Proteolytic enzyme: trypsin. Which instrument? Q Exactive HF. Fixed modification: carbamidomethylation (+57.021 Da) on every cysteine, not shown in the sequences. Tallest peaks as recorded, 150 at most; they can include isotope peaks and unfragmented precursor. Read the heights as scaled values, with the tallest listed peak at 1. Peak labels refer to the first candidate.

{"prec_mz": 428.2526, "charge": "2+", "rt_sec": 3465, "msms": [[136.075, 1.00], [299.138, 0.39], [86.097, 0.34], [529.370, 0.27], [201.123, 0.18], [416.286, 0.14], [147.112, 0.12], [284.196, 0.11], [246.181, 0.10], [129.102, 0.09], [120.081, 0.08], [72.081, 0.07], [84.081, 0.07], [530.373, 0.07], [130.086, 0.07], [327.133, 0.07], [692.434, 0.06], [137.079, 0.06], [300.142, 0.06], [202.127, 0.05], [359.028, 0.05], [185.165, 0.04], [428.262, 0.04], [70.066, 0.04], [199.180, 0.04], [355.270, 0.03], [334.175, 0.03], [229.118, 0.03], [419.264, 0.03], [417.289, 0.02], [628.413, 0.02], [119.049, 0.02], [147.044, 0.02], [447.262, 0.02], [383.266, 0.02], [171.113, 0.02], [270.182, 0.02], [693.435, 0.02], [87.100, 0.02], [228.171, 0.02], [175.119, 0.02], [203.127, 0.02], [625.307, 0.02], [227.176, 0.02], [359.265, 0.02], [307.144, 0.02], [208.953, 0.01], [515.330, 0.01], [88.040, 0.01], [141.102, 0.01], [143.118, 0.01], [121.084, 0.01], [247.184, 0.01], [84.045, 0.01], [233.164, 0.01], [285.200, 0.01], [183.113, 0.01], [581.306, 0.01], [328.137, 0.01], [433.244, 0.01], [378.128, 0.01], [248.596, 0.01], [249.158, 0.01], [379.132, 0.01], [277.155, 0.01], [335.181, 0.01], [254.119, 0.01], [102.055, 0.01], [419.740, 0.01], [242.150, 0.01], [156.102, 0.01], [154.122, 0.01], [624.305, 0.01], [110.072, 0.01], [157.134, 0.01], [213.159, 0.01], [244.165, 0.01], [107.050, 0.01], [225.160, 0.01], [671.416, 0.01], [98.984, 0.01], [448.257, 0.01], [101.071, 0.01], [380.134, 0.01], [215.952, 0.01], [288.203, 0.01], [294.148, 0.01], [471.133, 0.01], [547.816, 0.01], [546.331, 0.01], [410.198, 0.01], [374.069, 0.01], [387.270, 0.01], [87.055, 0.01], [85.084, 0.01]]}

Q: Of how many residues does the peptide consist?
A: Number of residues: 7.

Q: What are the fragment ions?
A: 147.112 y1 +K, 246.181 y2 +V, 359.265 y3 +L, 416.286 y4 +G, 529.370 y5 +L, 692.434 y6 +Y, 327.133 b2 +YY, 129.102 y1-H2O, 130.086 y1-NH3, 228.171 y2-H2O, 299.138 a2, 419.740 precursor-NH3++, 143.118 internal LG-CO, 171.113 internal LG, 185.165 internal LV-CO, 213.159 internal LV, 249.158 internal YL-CO, 270.182 internal GLV, 277.155 internal YL, 284.196 internal LGL, 334.175 internal YLG, 383.266 internal LGLV, 447.262 internal YLGL, 72.081 V immonium, 84.081 K-NH3 immonium, 86.097 L/I immonium, 136.075 Y immonium, 85.084 K-NH3 immonium 13C, 87.100 L/I immonium 13C, 137.079 Y immonium 13C, 247.184 y2 13C, 285.200 internal LGL 13C, 300.142 a2 13C, 328.137 b2 13C, 335.181 internal YLG 13C, 417.289 y4 13C, 530.373 y5 13C, 693.435 y6 13C

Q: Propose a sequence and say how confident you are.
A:
1) YYLGLVK - firm, 99%